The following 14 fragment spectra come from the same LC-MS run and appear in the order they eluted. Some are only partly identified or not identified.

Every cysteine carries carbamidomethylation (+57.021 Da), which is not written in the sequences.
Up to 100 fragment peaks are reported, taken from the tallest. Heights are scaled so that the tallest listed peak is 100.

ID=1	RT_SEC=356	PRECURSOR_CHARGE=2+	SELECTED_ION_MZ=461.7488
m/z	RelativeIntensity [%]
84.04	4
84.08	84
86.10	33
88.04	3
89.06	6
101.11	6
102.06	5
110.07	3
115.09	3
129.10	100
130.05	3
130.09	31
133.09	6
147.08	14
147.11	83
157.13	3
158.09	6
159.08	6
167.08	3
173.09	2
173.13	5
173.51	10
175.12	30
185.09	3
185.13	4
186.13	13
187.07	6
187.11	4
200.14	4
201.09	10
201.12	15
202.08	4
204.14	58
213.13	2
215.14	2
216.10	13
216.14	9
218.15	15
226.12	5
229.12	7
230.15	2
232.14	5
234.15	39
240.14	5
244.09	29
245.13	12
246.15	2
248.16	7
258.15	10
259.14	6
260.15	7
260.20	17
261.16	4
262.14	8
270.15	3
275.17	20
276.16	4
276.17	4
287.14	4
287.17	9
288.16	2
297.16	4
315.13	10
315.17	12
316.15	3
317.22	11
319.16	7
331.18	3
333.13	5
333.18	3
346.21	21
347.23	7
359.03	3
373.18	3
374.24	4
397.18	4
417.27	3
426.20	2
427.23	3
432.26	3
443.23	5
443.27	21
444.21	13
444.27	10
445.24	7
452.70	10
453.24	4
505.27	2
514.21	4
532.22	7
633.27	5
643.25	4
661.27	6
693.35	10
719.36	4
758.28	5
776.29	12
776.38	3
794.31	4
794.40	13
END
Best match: KTSTSVDGK
How sure: near certain
Alternatives: none
Precursor error: +6.8 ppm
Peak labels:
84.08,K-NH3 immonium
88.04,D immonium
101.11,a1
129.10,y1-H2O
130.09,y1-NH3
147.11,y1
186.13,y2-H2O
187.11,y2-NH3
204.14,y2
213.13,b2-NH3
230.15,b2
270.15,internal TSV-H2O
288.16,internal TSV
319.16,y3
453.24,parent-NH3++
505.27,b5
693.35,y7
719.36,b7
776.38,b8
794.40,y8

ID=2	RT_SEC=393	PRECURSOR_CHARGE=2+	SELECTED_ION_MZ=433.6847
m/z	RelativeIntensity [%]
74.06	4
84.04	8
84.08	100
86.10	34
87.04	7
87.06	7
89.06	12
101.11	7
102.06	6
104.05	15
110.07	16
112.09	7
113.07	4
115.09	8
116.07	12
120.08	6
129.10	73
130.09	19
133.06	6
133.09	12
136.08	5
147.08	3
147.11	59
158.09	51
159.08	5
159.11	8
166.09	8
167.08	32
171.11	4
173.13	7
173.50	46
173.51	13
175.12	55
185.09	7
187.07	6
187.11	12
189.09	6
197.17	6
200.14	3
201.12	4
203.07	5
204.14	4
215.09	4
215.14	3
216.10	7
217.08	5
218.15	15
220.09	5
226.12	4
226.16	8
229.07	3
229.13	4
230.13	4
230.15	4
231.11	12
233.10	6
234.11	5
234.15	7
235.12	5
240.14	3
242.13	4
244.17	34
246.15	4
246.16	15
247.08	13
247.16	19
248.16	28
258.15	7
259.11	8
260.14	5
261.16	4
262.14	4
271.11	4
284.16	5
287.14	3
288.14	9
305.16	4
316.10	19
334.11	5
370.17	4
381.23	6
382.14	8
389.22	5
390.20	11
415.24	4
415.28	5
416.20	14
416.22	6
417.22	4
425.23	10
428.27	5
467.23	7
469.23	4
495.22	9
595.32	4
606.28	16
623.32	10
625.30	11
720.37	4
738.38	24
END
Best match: EMSENEK
How sure: likely
Alternatives: none
Peak labels:
84.04,E-H2O immonium
84.08,K-NH3 immonium
87.06,N immonium
101.11,K immonium
102.06,a1
104.05,M immonium
129.10,y1-H2O
130.09,y1-NH3
147.11,y1
233.10,a2
258.15,y2-H2O
390.20,y3
606.28,y5

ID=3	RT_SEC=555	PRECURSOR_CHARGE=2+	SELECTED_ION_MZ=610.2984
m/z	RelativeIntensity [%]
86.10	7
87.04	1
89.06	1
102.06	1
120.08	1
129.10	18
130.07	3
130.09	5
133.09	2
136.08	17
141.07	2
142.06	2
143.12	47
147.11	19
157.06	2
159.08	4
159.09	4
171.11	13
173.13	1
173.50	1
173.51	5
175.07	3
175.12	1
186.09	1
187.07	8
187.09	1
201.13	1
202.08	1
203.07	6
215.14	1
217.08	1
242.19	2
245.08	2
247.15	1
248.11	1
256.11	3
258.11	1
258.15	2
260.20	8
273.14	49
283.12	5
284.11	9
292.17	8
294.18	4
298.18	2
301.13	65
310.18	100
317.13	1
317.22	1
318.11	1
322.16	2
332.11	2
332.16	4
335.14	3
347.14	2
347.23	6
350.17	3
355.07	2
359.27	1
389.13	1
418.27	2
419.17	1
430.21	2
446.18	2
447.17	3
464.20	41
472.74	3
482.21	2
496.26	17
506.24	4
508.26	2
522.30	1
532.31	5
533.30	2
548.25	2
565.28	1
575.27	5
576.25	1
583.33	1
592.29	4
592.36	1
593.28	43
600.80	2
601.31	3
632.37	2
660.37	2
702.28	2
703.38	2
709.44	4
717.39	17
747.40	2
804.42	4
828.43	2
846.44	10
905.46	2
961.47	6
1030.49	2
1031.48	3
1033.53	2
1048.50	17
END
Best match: GEAGTGDVSEAVK
How sure: very likely
Alternatives: none
Precursor error: +7.7 ppm
Peak labels:
102.06,E immonium
129.10,y1-H2O
130.09,y1-NH3
147.11,y1
159.08,a2
187.07,b2
258.11,b3
317.22,y3
472.74,y10-H2O++
508.26,y11-H2O++
533.30,y5
632.37,y6
747.40,y7
804.42,y8
905.46,y9
1033.53,y11

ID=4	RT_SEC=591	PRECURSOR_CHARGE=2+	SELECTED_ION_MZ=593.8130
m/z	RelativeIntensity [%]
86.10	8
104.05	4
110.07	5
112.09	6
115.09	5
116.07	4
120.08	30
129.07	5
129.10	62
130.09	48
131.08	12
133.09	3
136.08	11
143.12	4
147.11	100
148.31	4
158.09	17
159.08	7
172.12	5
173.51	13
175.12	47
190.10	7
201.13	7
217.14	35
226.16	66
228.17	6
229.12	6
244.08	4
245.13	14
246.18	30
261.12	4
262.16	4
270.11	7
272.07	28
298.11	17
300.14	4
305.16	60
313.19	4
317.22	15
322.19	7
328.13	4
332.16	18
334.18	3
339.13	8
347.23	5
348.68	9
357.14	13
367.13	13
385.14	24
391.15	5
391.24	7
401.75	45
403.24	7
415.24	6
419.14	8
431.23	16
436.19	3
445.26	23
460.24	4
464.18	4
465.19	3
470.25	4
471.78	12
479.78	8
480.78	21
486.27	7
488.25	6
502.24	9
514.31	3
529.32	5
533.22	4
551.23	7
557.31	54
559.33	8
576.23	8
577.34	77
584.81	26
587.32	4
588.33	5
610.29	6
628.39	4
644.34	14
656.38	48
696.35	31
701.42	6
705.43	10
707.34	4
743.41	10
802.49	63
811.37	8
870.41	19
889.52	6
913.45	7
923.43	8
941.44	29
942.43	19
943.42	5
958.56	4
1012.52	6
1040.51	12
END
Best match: [Gln->pyro-Glu]-QDASPKPYAVK
How sure: near certain
Alternatives: none
Precursor error: +7.1 ppm
Peak labels:
129.10,y1-H2O
130.09,y1-NH3
131.08,internal AS-CO
136.08,Y immonium
147.11,y1
159.08,internal AS
226.16,internal PK
228.17,y2-H2O
246.18,y2
261.12,internal PY
270.11,a3
298.11,b3
313.19,internal SPK
317.22,y3
332.16,internal PYA
334.18,internal YAV
357.14,a4
367.13,b4-H2O
385.14,b4
401.75,y7++
431.23,internal PYAV
445.26,y8++
464.18,b5-H2O
471.78,y9-H2O++
480.78,y9++
486.27,internal PKPY
557.31,internal PKPYA
577.34,y5
584.81,parent-H2O++
610.29,b6
656.38,internal PKPYAV
705.43,y6
707.34,b7
802.49,y7
870.41,b8
889.52,y8
913.45,a9
923.43,b9-H2O
941.44,b9
1012.52,a10
1040.51,b10

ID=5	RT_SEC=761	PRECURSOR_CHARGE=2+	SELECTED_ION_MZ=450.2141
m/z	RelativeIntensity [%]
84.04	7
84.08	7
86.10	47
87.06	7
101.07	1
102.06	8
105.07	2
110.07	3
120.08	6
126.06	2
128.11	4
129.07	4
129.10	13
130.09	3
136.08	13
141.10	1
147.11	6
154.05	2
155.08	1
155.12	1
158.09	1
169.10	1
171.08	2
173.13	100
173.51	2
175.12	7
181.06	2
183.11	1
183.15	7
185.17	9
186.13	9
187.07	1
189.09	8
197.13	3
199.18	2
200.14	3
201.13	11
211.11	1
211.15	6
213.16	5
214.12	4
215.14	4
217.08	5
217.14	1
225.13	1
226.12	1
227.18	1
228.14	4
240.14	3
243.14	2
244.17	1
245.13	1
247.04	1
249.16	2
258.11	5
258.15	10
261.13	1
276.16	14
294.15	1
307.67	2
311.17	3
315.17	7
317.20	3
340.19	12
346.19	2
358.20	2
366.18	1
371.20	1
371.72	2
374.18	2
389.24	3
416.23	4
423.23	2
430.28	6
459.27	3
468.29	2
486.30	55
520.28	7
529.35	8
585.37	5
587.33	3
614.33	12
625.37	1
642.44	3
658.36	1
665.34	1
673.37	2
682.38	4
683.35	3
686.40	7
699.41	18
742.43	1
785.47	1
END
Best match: SEYPFEK
How sure: very likely
Alternatives: none
Precursor error: +7.1 ppm
Peak labels:
84.04,E-H2O immonium
84.08,K-NH3 immonium
102.06,E immonium
120.08,F immonium
129.10,y1-H2O
130.09,y1-NH3
136.08,Y immonium
147.11,y1
189.09,a2
217.08,b2
258.15,y2-H2O
276.16,y2
423.23,y3
520.28,y4
665.34,y5-H2O
683.35,y5

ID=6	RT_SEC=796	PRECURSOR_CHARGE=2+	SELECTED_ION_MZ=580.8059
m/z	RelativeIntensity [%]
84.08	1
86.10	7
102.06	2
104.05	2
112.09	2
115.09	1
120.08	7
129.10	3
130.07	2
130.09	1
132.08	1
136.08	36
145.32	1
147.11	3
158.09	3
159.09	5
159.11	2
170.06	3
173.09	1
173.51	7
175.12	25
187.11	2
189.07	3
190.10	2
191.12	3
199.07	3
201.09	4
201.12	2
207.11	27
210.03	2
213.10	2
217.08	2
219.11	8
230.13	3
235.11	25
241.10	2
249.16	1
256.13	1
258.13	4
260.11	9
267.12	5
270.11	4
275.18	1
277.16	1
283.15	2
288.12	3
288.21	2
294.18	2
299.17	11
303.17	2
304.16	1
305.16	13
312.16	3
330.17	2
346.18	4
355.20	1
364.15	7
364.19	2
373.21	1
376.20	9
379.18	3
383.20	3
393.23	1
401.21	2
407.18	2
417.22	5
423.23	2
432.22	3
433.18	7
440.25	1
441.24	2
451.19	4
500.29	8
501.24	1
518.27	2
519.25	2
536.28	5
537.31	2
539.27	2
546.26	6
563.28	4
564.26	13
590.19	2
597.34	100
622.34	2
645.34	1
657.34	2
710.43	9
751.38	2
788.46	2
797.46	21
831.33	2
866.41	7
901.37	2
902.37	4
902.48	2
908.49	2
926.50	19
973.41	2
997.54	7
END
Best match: YAESLPPVER
How sure: near certain
Alternatives: none
Precursor error: +8.5 ppm
Peak labels:
86.10,L/I immonium
102.06,E immonium
112.09,R-NH3 immonium
136.08,Y immonium
158.09,y1-NH3
173.09,internal AE-CO
175.12,y1
199.07,internal ES-H2O
201.09,internal AE
201.12,internal SL
207.11,a2
217.08,internal ES
235.11,b2
270.11,internal AES-H2O
288.12,internal AES
294.18,internal PPV
299.17,y5++
304.16,y2
312.16,internal ESL-H2O
330.17,internal ESL
364.15,b3
401.21,internal AESL
423.23,internal PPVE
433.18,b4-H2O
451.19,b4
500.29,y4
546.26,b5-H2O
597.34,y5
710.43,y6
797.46,y7
908.49,y8-H2O
926.50,y8
997.54,y9

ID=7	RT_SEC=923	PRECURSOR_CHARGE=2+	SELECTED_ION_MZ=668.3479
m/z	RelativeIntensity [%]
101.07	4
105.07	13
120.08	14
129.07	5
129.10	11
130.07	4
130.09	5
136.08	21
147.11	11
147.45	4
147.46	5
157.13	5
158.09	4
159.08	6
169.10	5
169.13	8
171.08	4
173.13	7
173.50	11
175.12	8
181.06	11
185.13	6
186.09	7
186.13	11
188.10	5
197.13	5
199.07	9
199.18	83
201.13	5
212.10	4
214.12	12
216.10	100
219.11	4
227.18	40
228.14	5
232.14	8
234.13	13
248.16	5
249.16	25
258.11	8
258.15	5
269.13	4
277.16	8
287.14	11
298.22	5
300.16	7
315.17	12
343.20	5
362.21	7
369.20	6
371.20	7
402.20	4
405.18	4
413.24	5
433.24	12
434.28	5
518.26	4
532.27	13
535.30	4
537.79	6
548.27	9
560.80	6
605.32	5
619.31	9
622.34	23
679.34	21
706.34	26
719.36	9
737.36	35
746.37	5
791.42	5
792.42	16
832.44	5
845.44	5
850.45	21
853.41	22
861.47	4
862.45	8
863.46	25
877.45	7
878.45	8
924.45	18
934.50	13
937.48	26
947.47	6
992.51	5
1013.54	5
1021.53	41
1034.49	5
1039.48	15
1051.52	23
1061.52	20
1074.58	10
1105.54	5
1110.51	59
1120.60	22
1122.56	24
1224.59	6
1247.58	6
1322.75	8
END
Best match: SQVSAALFYHGR
How sure: near certain
Alternatives: none
Precursor error: +6.1 ppm
Peak labels:
101.07,Q immonium
120.08,F immonium
136.08,Y immonium
158.09,y1-NH3
175.12,y1
188.10,a2
199.07,b2-NH3
216.10,b2
232.14,y2
258.15,internal VSA
315.17,b3
343.20,internal SAAL
369.20,y3
402.20,b4
532.27,y4
560.80,y10++
679.34,y5
792.42,y6
863.46,y7
934.50,y8
1021.53,y9
1120.60,y10

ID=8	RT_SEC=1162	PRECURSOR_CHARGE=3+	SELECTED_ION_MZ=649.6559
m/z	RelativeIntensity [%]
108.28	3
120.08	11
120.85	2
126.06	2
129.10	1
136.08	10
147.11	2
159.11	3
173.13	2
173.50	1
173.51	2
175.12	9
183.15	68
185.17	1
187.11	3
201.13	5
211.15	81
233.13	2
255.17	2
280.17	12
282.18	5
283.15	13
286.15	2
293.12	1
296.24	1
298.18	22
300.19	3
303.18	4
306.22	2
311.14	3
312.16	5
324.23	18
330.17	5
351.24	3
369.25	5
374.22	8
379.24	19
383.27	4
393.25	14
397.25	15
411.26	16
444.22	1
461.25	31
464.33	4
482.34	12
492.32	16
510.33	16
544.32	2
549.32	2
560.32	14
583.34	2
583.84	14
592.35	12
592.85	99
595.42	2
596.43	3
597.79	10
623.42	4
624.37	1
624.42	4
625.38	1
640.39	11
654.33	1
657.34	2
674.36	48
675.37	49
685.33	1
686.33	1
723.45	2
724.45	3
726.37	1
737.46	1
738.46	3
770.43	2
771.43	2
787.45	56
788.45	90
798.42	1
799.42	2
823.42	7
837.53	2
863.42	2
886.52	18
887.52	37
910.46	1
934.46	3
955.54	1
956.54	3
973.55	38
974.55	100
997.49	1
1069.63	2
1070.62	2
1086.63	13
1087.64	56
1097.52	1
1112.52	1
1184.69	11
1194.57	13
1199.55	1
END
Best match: FYESLIPYASNEEEKK
How sure: very likely
Alternatives: none
Precursor error: +7.7 ppm
Peak labels:
120.08,F immonium
129.10,y1-H2O
136.08,Y immonium
147.11,y1
283.15,a2
311.14,b2
597.79,y10++
654.33,y11++
863.42,y7
934.46,y8
1097.52,y9
1194.57,y10

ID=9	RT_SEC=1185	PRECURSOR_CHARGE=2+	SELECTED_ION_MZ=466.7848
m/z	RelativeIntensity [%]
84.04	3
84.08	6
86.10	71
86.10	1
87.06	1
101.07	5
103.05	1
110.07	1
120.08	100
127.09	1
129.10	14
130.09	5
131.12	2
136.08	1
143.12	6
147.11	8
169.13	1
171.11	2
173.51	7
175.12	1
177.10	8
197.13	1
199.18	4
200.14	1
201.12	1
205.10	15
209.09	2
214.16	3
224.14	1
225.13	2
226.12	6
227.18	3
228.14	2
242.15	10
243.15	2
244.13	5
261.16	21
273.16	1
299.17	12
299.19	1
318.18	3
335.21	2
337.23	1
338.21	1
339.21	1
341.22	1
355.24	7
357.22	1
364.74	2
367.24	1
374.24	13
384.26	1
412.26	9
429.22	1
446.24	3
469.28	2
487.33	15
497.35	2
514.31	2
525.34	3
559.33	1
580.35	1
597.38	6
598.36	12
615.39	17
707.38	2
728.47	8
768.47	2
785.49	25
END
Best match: FGIQLLNK
How sure: near certain
Alternatives: none
Precursor error: +6.4 ppm
Peak labels:
84.04,Q-NH3 immonium
84.08,K-NH3 immonium
86.10,L/I immonium
87.06,N immonium
101.07,Q immonium
120.08,F immonium
129.10,y1-H2O
130.09,y1-NH3
143.12,internal GI-CO
147.11,y1
171.11,internal GI
177.10,a2
199.18,internal LL-CO
200.14,internal LN-CO
205.10,b2
214.16,internal IQ-CO
227.18,internal LL
228.14,internal LN
242.15,internal IQ
243.15,y2-H2O
244.13,y2-NH3
261.16,y2
299.17,internal GIQ
318.18,b3
341.22,internal LLN
355.24,internal IQL
357.22,y3-NH3
364.74,y6++
374.24,y3
412.26,internal GIQL
429.22,b4-NH3
446.24,b4
469.28,internal QLLN
487.33,y4
559.33,b5
598.36,y5-NH3
615.39,y5
728.47,y6
768.47,y7-NH3
785.49,y7

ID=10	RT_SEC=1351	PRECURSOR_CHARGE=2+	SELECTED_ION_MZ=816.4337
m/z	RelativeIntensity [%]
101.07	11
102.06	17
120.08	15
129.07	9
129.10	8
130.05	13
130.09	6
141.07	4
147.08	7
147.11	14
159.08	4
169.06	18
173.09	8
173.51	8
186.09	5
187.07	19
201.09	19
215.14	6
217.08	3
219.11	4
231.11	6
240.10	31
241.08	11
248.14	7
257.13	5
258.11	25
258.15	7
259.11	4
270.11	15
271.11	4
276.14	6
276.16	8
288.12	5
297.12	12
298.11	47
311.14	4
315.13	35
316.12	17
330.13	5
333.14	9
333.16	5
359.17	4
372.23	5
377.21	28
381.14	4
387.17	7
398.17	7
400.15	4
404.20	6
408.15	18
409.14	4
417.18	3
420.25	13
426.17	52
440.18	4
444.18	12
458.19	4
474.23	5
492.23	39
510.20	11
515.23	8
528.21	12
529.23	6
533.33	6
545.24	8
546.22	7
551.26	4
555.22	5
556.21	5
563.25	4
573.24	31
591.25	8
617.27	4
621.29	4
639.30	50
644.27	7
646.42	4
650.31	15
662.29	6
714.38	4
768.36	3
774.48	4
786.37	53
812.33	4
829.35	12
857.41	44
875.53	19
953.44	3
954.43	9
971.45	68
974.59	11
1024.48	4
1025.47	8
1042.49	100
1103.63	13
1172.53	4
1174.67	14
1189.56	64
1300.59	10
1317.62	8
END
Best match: AEEQAEVTQLISSVK
How sure: very likely
Alternatives: none
Precursor error: +7.0 ppm
Peak labels:
101.07,Q immonium
102.06,E immonium
129.10,y1-H2O
130.09,y1-NH3
147.11,y1
173.09,a2
201.09,b2
330.13,b3
420.25,y4
440.18,b4-H2O
458.19,b4
529.23,b5
533.33,y5
646.42,y6
774.48,y7
875.53,y8
974.59,y9
1103.63,y10
1174.67,y11

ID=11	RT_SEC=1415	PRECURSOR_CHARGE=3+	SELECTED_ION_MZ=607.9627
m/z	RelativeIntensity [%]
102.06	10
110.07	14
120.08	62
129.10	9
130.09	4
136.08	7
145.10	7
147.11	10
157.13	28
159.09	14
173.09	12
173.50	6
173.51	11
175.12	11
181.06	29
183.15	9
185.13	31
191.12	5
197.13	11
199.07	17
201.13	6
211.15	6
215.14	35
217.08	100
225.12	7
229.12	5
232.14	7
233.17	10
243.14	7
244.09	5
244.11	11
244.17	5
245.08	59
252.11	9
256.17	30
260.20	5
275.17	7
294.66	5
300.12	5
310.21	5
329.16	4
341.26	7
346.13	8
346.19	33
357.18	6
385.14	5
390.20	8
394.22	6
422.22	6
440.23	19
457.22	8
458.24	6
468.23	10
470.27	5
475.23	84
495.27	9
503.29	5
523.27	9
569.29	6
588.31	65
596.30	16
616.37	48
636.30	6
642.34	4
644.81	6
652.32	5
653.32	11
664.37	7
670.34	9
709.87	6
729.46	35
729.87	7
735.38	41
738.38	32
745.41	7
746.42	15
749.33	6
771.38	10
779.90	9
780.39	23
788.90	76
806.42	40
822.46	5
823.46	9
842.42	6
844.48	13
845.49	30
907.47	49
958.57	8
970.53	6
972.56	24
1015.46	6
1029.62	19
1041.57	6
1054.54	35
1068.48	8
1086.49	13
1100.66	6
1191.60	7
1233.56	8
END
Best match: unassigned
Some peaks fit a peptide that may have been co-isolated: DETGLNHFTAFIENGR, 3+, precursor 607.63. Ions: y1 175.12, y2 232.14, b2 245.08, b3 346.13, y3 346.19, y4 475.23, y6 735.38, y8 907.47, y9 1054.54, b10 1086.49, y10 1191.60, b11 1233.56

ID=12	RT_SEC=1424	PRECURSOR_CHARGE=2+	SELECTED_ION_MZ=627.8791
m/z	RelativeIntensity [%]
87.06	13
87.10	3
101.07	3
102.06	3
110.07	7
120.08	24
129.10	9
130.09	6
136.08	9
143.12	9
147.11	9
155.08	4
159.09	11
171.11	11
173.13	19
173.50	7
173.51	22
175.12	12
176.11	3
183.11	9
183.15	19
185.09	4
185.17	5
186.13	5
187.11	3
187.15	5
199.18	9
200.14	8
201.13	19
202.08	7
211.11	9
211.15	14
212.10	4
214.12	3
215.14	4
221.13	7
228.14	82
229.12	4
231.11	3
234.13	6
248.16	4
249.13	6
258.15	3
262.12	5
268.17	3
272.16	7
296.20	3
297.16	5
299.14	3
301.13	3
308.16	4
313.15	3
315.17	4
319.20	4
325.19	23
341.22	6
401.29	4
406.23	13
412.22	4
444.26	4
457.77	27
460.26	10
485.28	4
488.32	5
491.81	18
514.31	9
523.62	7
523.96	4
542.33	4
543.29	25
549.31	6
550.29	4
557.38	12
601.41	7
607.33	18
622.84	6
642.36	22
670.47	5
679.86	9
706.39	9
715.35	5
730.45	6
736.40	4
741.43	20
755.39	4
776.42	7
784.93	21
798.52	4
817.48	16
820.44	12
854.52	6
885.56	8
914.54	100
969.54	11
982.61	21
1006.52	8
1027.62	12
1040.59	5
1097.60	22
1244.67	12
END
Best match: LNLPSEISIIR
How sure: near certain
Alternatives: none
Precursor error: +7.4 ppm
Peak labels:
87.06,N immonium
102.06,E immonium
175.12,y1
200.14,a2
211.11,b2-NH3
228.14,b2
325.19,internal NLP
341.22,b3
401.29,y3
412.22,internal NLPS
457.77,y8++
488.32,y4
514.31,y9++
601.41,y5
730.45,y6
817.48,y7
914.54,y8
1027.62,y9

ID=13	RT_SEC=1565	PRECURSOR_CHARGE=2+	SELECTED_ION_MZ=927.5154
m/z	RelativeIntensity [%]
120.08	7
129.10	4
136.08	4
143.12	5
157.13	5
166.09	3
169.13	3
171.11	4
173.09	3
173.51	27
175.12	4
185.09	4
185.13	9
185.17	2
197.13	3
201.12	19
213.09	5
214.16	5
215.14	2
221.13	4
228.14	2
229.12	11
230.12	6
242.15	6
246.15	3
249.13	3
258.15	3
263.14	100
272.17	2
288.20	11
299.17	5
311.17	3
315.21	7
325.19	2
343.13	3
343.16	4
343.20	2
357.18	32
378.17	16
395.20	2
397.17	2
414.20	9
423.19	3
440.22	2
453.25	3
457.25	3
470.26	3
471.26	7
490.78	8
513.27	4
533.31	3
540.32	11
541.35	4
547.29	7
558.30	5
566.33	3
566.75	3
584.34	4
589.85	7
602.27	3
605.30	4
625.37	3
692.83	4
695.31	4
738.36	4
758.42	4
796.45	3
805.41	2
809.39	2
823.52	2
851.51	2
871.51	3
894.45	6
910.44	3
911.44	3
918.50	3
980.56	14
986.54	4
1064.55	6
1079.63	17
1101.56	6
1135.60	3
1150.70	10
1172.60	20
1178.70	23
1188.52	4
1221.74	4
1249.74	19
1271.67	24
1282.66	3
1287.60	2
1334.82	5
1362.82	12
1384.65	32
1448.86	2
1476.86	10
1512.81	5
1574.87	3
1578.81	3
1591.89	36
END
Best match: none found

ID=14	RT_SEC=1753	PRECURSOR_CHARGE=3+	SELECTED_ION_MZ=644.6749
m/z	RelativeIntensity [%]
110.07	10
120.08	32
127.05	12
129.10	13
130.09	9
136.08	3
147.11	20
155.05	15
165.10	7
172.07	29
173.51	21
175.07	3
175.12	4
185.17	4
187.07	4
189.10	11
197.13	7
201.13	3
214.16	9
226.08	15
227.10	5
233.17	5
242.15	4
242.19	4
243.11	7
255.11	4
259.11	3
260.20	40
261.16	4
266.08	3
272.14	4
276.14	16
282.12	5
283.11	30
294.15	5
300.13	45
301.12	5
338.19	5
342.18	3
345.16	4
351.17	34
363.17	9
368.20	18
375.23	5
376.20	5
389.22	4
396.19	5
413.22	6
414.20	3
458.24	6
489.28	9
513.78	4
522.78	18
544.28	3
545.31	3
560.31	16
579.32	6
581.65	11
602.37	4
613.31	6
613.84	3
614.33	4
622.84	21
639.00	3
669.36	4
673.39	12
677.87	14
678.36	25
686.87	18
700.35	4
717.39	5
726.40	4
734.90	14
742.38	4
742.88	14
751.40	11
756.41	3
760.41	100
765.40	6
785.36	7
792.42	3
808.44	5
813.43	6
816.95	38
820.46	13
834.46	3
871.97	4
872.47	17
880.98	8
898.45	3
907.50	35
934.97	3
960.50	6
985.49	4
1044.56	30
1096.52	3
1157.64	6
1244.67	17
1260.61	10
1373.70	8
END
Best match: GNQIFQSLHSFLANDLK
How sure: near certain
Alternatives: none
Precursor error: +6.6 ppm
Peak labels:
110.07,H immonium
120.08,F immonium
129.10,y1-H2O
130.09,y1-NH3
147.11,y1
155.05,b2-NH3
172.07,b2
201.13,internal SL
214.16,internal QI-CO
233.17,internal IF-CO
242.15,internal QI
242.19,y2-H2O
243.11,internal NQ
260.20,y2
261.16,internal IF
272.14,a3
276.14,internal FQ
282.12,b3-H2O
283.11,b3-NH3
300.13,b3
301.12,internal AND
338.19,internal SLH
345.16,internal FQS-H2O
363.17,internal FQS
375.23,y3
389.22,internal QIF
396.19,b4-NH3
413.22,b4
414.20,internal LAND
489.28,y4
513.78,y9-H2O++
522.78,y9++
560.31,y5
579.32,y10++
613.84,y11-H2O++
614.33,y11-NH3++
622.84,y11++
639.00,parent-NH3+++
673.39,y6
677.87,y12-H2O++
678.36,y12-NH3++
686.87,y12++
751.40,y13-H2O++
760.41,y13++
808.44,y14-NH3++
816.95,y14++
820.46,y7
871.97,y15-H2O++
872.47,y15-NH3++
880.98,y15++
907.50,y8
1044.56,y9
1157.64,y10
1244.67,y11

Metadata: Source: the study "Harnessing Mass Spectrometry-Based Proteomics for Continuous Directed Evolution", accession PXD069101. This one is from Saccharomyces cerevisiae. Yeast OrthoRep populations carrying the Arabidopsis methionine synthases AtMS1 or AtMS2 were continuously evolved under rising selenomethionine in methionine-free medium. Label-free untargeted proteomics compared evolved with unevolved (starter) populations of each enzyme to assess target enzyme abundance and host methionine metabolic adaptation. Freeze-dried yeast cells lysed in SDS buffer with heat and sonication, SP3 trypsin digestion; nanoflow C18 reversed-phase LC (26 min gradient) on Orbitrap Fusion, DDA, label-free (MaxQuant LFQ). The sample: method: nano C18 LC, Orbitrap Fusion DDA, label-free. The proteins were cleaved with trypsin. How were the ions fragmented? By HCD.